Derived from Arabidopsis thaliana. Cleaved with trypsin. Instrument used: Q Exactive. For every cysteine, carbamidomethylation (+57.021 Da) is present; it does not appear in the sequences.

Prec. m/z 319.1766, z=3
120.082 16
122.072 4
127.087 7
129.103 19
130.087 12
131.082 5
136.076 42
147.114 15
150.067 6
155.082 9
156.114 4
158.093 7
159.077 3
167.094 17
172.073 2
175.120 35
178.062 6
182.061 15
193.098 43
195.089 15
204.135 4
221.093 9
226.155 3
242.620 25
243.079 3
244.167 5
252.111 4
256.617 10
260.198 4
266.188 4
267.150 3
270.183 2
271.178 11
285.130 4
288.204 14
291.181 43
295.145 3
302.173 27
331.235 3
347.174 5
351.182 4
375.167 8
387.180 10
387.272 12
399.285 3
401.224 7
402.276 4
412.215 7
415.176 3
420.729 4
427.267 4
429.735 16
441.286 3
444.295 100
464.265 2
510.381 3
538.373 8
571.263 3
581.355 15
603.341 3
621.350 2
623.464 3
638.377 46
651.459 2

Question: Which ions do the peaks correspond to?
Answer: 175.120 = y1 +R, 288.204 = y2 +L, 387.272 = y3 +V, 444.295 = y4 +G, 581.355 = y5 +H, 291.181 = y5^2, 638.377 = y6 +G, 401.224 = y7^2 +Y, 429.735 = y8^2 +G, 155.082 = b2 +PG, 375.167 = b4 +YG, 256.617 = b5^2 +H, 285.130 = b6^2 +G, 158.093 = y1-17, 271.178 = y2-17, 427.267 = y4-17, 621.350 = y6-17, 127.087 = a2, 347.174 = a4, 167.094 = internal-GH-28, 193.098 = internal-GY-28, 195.089 = internal-GH, 221.093 = internal-GY, 252.111 = internal-GHG, 270.183 = internal-GVL, 351.182 = internal-GHGV, 415.176 = internal-GYGH, 136.076 = immonium Y

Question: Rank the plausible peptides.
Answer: PGYGHGVLR
Confidence in the match: confident

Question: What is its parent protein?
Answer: Citrate synthase 4, mitochondrial (CSY4, P20115), residues 350 to 358; the same sequence is also encoded elsewhere (other genes: 5).

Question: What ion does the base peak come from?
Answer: m/z 444.295 = y4; the last 4 residues (GVLR), charge 1+.

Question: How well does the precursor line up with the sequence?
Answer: Expected m/z 319.1751; deviation +4.6 ppm.